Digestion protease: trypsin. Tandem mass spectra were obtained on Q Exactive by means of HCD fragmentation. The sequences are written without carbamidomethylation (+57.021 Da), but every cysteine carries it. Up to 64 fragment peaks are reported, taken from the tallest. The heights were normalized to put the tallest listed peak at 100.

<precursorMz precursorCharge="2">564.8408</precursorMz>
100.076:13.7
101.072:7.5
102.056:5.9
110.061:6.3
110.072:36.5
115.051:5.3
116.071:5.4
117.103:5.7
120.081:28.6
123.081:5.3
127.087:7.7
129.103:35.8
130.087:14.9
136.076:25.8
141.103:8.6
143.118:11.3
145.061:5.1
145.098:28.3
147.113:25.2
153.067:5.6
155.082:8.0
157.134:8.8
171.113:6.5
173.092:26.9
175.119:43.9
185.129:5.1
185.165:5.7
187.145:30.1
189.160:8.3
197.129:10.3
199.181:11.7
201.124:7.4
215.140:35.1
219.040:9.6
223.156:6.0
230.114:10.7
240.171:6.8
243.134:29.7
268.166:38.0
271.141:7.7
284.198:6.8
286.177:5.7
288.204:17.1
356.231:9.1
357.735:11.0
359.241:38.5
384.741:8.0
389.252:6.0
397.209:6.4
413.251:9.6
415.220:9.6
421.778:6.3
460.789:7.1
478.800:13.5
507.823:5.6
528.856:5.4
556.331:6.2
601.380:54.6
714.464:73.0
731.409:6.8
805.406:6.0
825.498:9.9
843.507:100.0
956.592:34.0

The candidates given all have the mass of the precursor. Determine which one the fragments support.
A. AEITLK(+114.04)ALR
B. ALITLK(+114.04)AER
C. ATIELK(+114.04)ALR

(C)

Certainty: 99%
Peak labels:
y6	843.507
y5	714.464
y4	601.380
y1	175.119
y3	359.241
b3-18	268.166
int TI	215.140
y7	956.592
int TI-28	187.145
int IE	243.134
a2	145.098
b2	173.092
y2	288.204
y7^2+	478.800
y5^2+	357.735
int TI-18	197.129
y6-18	825.498
b4	415.220
y6-18^2+	413.251
int LK(+114.04)	356.231
int AL-28	157.134
b2-18	155.082
b4-18	397.209
p-17^2+	556.331
E immonium	102.056
b3	286.177
int AL	185.129